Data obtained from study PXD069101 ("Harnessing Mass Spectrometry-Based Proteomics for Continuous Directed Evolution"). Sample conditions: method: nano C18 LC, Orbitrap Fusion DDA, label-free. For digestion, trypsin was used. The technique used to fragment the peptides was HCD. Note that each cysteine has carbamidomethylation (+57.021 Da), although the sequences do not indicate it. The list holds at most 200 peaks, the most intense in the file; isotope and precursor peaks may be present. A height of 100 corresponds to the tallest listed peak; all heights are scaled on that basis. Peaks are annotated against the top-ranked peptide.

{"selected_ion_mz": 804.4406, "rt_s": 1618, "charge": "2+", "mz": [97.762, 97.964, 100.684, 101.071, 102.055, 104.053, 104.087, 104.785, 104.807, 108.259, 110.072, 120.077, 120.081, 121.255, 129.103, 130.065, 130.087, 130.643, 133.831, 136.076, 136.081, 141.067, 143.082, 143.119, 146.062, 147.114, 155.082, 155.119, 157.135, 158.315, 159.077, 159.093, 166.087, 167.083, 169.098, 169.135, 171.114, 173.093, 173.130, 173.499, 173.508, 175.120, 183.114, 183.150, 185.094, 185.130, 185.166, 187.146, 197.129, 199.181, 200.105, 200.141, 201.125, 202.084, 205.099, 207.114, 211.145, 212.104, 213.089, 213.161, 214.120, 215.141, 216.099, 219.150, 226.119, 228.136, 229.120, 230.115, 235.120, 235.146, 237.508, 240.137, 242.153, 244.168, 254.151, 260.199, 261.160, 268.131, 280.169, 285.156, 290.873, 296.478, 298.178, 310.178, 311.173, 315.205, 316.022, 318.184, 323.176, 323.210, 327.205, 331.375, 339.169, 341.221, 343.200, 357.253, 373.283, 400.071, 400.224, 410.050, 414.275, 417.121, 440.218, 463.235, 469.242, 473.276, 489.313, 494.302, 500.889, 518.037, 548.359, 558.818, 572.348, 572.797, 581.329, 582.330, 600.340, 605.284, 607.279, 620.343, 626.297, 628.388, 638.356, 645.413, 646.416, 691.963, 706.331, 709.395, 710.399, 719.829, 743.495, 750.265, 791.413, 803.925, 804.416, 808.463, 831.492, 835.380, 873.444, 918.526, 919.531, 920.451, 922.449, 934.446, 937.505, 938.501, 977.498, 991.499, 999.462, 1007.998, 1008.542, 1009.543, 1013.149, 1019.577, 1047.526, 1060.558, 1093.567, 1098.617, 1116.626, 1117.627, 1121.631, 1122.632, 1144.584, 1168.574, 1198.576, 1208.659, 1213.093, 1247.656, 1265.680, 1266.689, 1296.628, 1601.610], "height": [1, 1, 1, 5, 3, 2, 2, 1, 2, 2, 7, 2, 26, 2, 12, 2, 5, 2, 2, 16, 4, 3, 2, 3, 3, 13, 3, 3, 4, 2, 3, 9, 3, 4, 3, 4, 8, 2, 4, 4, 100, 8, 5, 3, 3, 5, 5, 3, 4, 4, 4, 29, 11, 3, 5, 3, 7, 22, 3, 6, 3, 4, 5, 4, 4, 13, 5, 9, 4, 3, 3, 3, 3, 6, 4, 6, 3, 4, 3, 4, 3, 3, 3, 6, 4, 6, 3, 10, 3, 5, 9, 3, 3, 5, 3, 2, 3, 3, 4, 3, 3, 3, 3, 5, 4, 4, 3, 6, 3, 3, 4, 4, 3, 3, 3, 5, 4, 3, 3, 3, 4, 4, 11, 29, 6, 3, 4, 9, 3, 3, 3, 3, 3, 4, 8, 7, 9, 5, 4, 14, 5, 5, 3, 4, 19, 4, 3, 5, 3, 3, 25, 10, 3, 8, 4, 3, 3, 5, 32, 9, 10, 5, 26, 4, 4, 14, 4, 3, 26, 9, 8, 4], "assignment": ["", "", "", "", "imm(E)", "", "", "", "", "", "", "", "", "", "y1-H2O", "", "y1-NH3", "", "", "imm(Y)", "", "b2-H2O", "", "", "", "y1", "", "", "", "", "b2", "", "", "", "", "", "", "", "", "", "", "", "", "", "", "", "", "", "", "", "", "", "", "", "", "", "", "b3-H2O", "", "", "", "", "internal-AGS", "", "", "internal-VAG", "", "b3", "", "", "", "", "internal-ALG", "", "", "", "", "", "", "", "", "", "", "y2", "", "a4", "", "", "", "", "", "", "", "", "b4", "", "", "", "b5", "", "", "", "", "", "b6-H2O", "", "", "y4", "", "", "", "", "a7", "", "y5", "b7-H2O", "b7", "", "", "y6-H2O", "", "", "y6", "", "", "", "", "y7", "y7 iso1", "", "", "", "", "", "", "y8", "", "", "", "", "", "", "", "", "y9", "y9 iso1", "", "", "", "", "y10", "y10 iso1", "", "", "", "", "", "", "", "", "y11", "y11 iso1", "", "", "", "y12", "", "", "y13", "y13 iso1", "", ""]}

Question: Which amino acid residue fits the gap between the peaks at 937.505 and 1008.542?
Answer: With a residue mass of 71.037, alanine (A) matches the gap of 71.037.

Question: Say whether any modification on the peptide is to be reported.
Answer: Negative.

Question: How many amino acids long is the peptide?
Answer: It contains 17 residues.

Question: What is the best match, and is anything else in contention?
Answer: ASALGSLAEVAGSALYK, near certain

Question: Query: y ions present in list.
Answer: y1, y2, y4, y5, y6, y7, y8, y9, y10, y11, y12 and y13.

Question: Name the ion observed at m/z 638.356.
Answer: Peak m/z 638.356 -> y6: the last 6 residues (GSALYK), charge 1+.